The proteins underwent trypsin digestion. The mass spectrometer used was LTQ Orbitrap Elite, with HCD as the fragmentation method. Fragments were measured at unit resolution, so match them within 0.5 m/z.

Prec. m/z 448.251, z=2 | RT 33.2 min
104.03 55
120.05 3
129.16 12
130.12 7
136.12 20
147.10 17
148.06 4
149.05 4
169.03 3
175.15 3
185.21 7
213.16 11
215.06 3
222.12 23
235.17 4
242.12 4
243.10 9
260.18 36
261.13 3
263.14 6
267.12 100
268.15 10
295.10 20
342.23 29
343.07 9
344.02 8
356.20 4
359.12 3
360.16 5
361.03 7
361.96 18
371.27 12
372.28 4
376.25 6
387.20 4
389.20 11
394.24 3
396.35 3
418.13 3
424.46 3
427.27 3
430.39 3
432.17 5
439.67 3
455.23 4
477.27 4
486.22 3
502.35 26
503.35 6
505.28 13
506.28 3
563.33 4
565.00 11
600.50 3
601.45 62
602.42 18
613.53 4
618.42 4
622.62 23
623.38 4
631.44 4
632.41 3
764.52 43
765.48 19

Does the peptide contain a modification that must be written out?
No modifications to list.

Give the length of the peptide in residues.
It contains 7 residues.

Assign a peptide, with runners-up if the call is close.
MYVLEIK
Reliability: confident, 99%

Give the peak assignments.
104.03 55 unassigned
120.05 3 unassigned
129.16 12 y1-H2O
130.12 7 unassigned
136.12 20 imm(Y)
147.10 17 y1
148.06 4 unassigned
149.05 4 unassigned
169.03 3 unassigned
175.15 3 unassigned
185.21 7 unassigned
213.16 11 unassigned
215.06 3 unassigned
222.12 23 unassigned
235.17 4 unassigned
242.12 4 unassigned
243.10 9 unassigned
260.18 36 y2
261.13 3 unassigned
263.14 6 unassigned
267.12 100 a2
268.15 10 unassigned
295.10 20 b2
342.23 29 unassigned
343.07 9 unassigned
344.02 8 unassigned
356.20 4 unassigned
359.12 3 unassigned
360.16 5 unassigned
361.03 7 unassigned
361.96 18 unassigned
371.27 12 y3-H2O
372.28 4 unassigned
376.25 6 b3-H2O
387.20 4 unassigned
389.20 11 y3
394.24 3 b3
396.35 3 unassigned
418.13 3 unassigned
424.46 3 unassigned
427.27 3 unassigned
430.39 3 unassigned
432.17 5 unassigned
439.67 3 unassigned
455.23 4 unassigned
477.27 4 unassigned
486.22 3 unassigned
502.35 26 y4
503.35 6 y4 isotope
505.28 13 unassigned
506.28 3 unassigned
563.33 4 unassigned
565.00 11 unassigned
600.50 3 unassigned
601.45 62 y5
602.42 18 y5 isotope
613.53 4 unassigned
618.42 4 unassigned
622.62 23 unassigned
623.38 4 unassigned
631.44 4 unassigned
632.41 3 unassigned
764.52 43 y6
765.48 19 y6 isotope